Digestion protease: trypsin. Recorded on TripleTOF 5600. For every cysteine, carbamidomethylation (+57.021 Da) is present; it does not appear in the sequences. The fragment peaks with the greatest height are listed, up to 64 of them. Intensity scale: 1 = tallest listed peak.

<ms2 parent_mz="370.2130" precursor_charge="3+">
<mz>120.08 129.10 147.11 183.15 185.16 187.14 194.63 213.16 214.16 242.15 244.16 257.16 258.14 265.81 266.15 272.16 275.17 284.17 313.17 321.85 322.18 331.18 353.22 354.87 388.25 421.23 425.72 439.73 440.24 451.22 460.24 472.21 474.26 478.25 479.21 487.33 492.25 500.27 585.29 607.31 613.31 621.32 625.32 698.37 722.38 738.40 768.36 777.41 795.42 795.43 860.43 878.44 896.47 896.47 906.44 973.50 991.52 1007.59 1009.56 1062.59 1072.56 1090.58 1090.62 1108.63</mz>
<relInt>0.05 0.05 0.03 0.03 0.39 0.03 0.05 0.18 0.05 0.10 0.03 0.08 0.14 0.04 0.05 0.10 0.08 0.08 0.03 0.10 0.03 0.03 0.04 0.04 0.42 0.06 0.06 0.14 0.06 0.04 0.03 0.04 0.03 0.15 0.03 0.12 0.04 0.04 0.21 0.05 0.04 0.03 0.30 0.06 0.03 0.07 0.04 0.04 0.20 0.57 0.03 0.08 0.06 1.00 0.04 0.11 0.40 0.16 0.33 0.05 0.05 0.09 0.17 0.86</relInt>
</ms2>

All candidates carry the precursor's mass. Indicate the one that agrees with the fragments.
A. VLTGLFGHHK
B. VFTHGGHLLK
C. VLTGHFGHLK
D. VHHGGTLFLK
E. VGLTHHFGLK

A = VLTGLFGHHK. Matching b and y ions: 11 for A, 3 for B, 6 for C, 2 for D and 3 for E.

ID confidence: high
Assignments: 896.47 [y8], 1108.63 [parent], 185.16 [a2], 1009.56 [y9], 625.32 [y5], 795.42 [y7], 213.16 [b2], 478.25 [y4], 439.73 [y8-H2O^2], 272.16 [internal LTG], 284.17 [y2], 738.40 [y6], 421.23 [y3], 129.10 [y1-H2O], 120.08 [immonium F], 353.22 [b4-H2O], 265.81 [y7^3], 313.17 [y5^2], 479.21 [internal FGHH], 460.24 [y4-H2O], 147.11 [y1]